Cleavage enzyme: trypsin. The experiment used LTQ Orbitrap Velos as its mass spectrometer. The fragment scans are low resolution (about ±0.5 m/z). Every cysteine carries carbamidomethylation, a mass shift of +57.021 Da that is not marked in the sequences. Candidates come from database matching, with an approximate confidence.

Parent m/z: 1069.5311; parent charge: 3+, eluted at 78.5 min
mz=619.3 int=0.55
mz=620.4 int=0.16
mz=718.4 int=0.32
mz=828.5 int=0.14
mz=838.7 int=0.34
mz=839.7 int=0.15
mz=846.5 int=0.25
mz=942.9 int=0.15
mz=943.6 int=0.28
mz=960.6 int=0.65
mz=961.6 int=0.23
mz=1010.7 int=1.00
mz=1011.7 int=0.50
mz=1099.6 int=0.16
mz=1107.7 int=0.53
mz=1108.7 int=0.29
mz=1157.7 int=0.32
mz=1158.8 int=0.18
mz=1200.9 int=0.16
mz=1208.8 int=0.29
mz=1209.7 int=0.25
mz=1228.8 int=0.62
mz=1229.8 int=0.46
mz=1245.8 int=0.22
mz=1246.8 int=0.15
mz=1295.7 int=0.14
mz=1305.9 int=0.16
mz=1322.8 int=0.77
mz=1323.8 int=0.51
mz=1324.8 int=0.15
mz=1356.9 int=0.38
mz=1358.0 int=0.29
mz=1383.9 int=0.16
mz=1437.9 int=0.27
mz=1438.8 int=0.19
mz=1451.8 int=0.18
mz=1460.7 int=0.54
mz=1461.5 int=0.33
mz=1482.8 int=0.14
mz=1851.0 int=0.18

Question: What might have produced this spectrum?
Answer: NIVEILRGDFAKANNNDNTFNQVSEDLR
Assignment confidence: very strong

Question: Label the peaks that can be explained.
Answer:
* 619.3 = y(5)
* 620.4 = y(5) M+1
* 718.4 = y(6)
* 828.5 = b(15)²⁺ or y(7)-H2O
* 838.7 = b(7)
* 839.7 = b(7) M+1
* 846.5 = y(7)
* 942.9 = b(17)²⁺
* 960.6 = y(8)
* 961.6 = y(8) M+1
* 1010.7 = b(9)
* 1011.7 = b(9) M+1
* 1107.7 = y(9)
* 1108.7 = y(9) M+1
* 1157.7 = b(10)
* 1158.8 = b(10) M+1
* 1208.8 = y(10)
* 1209.7 = y(10) M+1
* 1228.8 = b(11)
* 1229.8 = b(11) M+1
* 1322.8 = y(11)
* 1323.8 = y(11) M+1
* 1356.9 = b(12)
* 1358.0 = b(12) M+1
* 1437.9 = y(12)
* 1438.8 = y(12) M+1
* 1460.7 = b(26)²⁺
* 1851.0 = y(16)

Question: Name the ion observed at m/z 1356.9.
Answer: m/z 1356.9 represents b(12), namely the first 12 residues (NIVEILRGDFAK), charge 1+.

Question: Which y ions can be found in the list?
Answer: y5, y6, y7, y8, y9, y10, y11, y12 and y16.

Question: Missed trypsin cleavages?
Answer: Cleavage did not occur after R7 and K12; the total is 2.

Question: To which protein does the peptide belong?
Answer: Fibrinogen alpha chain (JEQ12_007053, A0A835ZZ97), residues 137 to 164; the same sequence is also encoded elsewhere (other genes: 1).